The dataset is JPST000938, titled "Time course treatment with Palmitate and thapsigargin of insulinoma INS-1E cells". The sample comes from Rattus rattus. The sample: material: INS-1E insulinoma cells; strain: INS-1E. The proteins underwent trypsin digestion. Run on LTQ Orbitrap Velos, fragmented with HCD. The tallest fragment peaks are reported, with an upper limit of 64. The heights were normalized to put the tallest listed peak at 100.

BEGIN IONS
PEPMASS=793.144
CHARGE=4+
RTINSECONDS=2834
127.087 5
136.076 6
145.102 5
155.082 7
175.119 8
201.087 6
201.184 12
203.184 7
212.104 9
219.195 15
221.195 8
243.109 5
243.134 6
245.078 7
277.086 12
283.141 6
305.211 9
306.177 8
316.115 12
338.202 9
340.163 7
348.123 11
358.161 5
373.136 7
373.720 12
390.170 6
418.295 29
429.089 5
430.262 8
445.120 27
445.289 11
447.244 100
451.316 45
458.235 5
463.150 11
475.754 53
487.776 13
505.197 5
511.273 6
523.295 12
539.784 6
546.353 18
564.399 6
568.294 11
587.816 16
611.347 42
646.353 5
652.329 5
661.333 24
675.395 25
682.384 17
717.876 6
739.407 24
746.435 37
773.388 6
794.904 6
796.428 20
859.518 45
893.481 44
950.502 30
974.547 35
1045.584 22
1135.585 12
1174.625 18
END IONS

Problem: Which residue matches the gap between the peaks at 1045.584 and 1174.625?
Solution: gap=129.041; residue=glutamate (E); residue mass=129.043

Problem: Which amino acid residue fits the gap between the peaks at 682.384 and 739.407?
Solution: The residue mass of glycine (G) is 57.021, which matches the gap of 57.023.

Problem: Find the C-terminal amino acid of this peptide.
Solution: Lysine (K).

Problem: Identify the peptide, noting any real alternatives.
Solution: [iTRAQ8plex]-LQEALDAEM[Oxidation]LEDEAGVGGAGPGGAC[Carbamidomethyl]K[iTRAQ8plex]
Estimated confidence: very strong

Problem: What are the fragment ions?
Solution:
ion	m/z
y6(2+)	447.244
y7(2+)	475.754
y1	451.316
b5	859.518
y6	893.481
y2	611.347
b4	746.435
b6	974.547
y7	950.502
b1	418.295
b3	675.395
y4	739.407
b7	1045.584
y5	796.428
b2	546.353
b8	1174.625
y3	682.384
y10	1135.585
internal DAE	316.115
internal EM[Oxidation]	277.086
internal DAEM[Oxidation]	463.150
internal AEM[Oxidation]	348.123
y10(2+)	568.294
internal GPG	212.104
intact tag	305.211
y2(2+)	306.177
internal GP	155.082
internal DEAG	373.136
internal ED	245.078
y9(2+)	539.784
internal EA	201.087
y8(2+)	511.273
internal GAGP	283.141
internal EM[Oxidation]L	390.170
internal LE	243.134
internal LED	358.161
internal M[Oxidation]LED	505.197
internal GP-28	127.087
internal GGAG	243.109

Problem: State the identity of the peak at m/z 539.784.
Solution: At m/z 539.784 the ion is y9(2+), which denotes the last 9 residues (GAGPGGACK), charge 2+.

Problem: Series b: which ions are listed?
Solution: b1, b2, b3, b4, b5, b6, b7 and b8.